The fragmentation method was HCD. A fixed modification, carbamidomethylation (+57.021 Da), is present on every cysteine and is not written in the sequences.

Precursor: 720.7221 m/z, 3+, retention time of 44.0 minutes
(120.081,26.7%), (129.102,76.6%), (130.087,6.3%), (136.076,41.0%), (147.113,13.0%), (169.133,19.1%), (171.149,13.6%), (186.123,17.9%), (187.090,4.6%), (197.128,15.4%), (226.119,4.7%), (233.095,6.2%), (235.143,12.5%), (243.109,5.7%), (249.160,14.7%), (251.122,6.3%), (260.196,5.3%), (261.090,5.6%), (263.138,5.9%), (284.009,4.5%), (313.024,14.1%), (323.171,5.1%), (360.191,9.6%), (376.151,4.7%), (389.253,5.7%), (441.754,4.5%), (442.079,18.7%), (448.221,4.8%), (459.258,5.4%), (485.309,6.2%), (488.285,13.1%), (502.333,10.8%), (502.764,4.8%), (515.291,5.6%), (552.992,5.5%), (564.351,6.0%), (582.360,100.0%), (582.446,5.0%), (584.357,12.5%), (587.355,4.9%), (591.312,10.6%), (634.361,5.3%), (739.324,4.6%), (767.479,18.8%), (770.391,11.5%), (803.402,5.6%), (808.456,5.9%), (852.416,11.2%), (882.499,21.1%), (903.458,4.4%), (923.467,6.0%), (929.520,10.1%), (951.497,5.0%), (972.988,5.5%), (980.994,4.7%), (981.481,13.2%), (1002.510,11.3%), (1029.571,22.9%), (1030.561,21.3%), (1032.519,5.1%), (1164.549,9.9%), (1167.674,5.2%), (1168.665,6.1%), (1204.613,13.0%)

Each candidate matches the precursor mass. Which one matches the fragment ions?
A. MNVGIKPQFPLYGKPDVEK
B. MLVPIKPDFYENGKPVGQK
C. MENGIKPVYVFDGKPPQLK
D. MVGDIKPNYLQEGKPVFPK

Answer: C

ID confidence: almost certain
Fragment matches: y5 = 582.360; y1-H2O = 129.102; imm. Y = 136.076; imm. F = 120.081; y9 = 1029.571; y8 = 882.499; internal PV-CO = 169.133; y7 = 767.479; internal GK = 186.123; internal PV = 197.128; internal KPVY = 488.285; y1 = 147.113; internal VY-CO = 235.143; b7 = 770.391; b8-NH3 = 852.416; internal PVY = 360.191; y1-NH3 = 130.087; a2 = 233.095; y4 = 485.309; internal VY = 263.138; y14^2+ = 808.456; y9^2+ = 515.291; b2 = 261.090; internal PVYV = 459.258; y2 = 260.196; internal PPQ = 323.171; b9 = 1032.519; internal FDGK = 448.221; internal PQ = 226.119; y8^2+ = 441.754